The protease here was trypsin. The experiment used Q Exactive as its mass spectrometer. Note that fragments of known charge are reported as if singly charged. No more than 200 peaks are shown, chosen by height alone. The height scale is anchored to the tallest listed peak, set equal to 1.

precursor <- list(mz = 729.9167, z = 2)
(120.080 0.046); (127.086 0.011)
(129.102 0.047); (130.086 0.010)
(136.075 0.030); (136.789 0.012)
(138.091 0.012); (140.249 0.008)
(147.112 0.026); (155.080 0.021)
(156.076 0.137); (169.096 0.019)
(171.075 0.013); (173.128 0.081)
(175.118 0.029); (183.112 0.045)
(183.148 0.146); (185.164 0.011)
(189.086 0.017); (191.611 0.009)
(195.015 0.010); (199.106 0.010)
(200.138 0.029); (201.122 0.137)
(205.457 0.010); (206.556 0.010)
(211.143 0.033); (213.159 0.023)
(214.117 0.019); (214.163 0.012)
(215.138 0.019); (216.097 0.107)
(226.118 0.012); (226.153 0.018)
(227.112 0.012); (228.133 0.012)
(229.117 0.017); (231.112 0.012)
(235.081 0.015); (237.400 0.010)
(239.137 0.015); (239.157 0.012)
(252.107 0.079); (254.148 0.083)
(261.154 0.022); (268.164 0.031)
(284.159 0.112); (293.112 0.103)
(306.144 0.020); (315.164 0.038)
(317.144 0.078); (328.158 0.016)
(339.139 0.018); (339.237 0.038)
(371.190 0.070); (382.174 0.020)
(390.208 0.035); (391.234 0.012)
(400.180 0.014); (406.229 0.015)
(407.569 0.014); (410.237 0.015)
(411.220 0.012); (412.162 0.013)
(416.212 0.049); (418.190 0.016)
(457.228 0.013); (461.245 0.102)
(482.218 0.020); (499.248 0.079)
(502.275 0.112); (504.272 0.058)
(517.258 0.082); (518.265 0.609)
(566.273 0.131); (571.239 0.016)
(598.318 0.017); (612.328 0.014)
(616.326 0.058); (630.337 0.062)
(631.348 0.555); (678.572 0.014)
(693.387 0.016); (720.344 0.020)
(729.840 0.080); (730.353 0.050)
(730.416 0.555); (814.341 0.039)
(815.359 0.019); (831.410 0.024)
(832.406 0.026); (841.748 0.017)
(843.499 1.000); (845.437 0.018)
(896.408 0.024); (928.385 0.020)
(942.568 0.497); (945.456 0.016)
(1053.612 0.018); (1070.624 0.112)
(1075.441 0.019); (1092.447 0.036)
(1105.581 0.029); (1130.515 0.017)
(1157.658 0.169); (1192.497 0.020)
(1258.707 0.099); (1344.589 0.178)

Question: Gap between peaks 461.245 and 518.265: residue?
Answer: Gap 57.020: glycine (G), residue mass 57.021.

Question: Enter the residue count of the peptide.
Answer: It has 14 residues.

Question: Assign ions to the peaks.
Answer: 175.118 is y1 +R, 390.208 is y3 +TN, 461.245 is y4 +A, 518.265 is y5 +G, 631.348 is y6 +I, 843.499 is y8 +LV, 942.568 is y9 +V, 1070.624 is y10 +Q, 1157.658 is y11 +S, 1258.707 is y12 +T, 201.122 is b2 +VT, 517.258 is b5 +TSQ, 616.326 is b6 +V, 183.112 is b2-H2O, 284.159 is b3-H2O, 371.190 is b4-H2O, 499.248 is b5-H2O, 598.318 is b6-H2O, 173.128 is a2, 171.075 is int(TS-H2O), 185.164 is int(VL-CO), 189.086 is int(TS), 200.138 is int(QV-CO), 213.159 is int(VL), 216.097 is int(SQ), 228.133 is int(QV), 315.164 is int(SQV), 317.144 is int(TSQ), 416.212 is int(TSQV), 418.190 is int(TTSQ)

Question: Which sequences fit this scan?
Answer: VTTSQVLVIGATNR
P(correct): 0.99

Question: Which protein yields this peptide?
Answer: Probable inactive ATP-dependent zinc metalloprotease FTSHI 4, chloroplastic (FTSHI4, F4KF14), residues 452 to 465; it is shared, with other genes numbering 3.